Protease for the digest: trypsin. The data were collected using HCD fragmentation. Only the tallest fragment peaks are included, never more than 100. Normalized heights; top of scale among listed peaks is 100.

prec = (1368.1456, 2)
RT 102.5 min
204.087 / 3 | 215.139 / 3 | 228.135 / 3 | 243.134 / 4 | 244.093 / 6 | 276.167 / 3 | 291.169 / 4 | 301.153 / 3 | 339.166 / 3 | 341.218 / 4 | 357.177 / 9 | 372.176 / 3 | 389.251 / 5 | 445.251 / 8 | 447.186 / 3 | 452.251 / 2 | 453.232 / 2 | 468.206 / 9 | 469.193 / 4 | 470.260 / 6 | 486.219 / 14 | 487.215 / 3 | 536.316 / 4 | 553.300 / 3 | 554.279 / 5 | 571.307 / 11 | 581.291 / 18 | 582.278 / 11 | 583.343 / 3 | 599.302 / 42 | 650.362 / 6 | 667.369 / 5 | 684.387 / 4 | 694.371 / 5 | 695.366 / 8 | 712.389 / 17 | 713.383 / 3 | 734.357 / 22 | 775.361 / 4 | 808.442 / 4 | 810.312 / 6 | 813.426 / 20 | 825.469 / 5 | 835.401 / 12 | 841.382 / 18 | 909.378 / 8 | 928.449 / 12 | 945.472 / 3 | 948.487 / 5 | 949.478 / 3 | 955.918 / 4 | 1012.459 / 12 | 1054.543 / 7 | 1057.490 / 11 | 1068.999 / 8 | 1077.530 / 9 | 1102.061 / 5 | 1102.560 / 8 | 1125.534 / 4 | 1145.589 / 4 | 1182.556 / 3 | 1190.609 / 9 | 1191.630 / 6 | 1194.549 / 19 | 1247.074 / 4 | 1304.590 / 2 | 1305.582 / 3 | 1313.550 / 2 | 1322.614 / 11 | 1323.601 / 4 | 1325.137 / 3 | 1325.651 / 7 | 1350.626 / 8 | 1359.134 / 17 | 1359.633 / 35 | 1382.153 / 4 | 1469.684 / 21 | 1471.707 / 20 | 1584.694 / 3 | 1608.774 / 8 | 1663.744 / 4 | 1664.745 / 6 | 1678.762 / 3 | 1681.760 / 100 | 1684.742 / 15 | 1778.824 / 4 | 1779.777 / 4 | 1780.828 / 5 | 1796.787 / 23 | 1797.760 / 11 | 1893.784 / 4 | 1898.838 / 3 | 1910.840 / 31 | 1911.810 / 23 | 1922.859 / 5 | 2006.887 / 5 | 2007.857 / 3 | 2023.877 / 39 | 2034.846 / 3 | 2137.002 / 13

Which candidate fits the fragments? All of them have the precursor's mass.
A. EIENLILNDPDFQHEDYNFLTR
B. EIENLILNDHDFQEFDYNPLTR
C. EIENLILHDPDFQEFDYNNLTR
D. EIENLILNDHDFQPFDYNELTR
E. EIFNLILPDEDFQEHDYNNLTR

Chosen: A (EIENLILNDPDFQHEDYNFLTR).

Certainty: 0.99
Fragment annotation: a2 = 215.139, internal-NL = 228.135, b2 = 243.134, internal-EN = 244.093, y2 = 276.167, internal-IEN-H2O = 339.166, internal-NLI = 341.218, internal-IEN = 357.177, b3 = 372.176, y3 = 389.251, b4-H2O = 468.206, b4-NH3 = 469.193, internal-IENL = 470.260, b4 = 486.219, y4 = 536.316, a5 = 571.307, b5-H2O = 581.291, b5-NH3 = 582.278, b5 = 599.302, y5 = 650.362, a6 = 684.387, b6-H2O = 694.371, b6-NH3 = 695.366, b6 = 712.389, b7-NH3 = 808.442, y6 = 813.426, b7 = 825.469, y13 2+ = 841.382, y7 = 928.449, y15 2+ = 955.918, y16 2+ = 1012.459, b9 = 1054.543, y8 = 1057.490, y17 2+ = 1068.999, y18 2+ = 1125.534, y19 2+ = 1182.556, y9 = 1194.549, y20 2+ = 1247.074, y10-H2O = 1304.590, y10-NH3 = 1305.582, y10 = 1322.614, precursor-H2O 2+ = 1359.134, precursor-NH3 2+ = 1359.633, y11 = 1469.684, y12 = 1584.694, y13-H2O = 1663.744, y13-NH3 = 1664.745, y13 = 1681.760, y14-NH3 = 1779.777, y14 = 1796.787, y15-NH3 = 1893.784, y15 = 1910.840, b16 = 1922.859, y16-NH3 = 2006.887, y17 = 2137.002